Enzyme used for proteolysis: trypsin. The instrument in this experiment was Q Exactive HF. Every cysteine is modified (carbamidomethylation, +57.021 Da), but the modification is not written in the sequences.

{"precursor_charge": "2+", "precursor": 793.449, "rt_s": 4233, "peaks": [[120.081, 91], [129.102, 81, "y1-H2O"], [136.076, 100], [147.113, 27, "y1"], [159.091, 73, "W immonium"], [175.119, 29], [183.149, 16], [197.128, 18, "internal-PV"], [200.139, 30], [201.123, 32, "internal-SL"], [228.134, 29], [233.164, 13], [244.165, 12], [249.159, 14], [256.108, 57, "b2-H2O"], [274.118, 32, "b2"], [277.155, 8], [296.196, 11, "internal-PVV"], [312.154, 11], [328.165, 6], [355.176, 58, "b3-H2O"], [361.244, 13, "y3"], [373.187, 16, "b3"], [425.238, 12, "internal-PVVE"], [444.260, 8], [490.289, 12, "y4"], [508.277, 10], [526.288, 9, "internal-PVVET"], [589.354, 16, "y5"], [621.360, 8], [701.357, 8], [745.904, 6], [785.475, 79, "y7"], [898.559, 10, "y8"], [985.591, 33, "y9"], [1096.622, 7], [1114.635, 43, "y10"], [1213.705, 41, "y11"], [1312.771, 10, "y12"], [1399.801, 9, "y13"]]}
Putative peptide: WSVVESLPVVETIK (confident, 99%)
Mods: none; Formula: C74H120N16O22; Share of listed intensity explained: 63%; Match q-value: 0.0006; Measured neutral mass: 1584.883 Da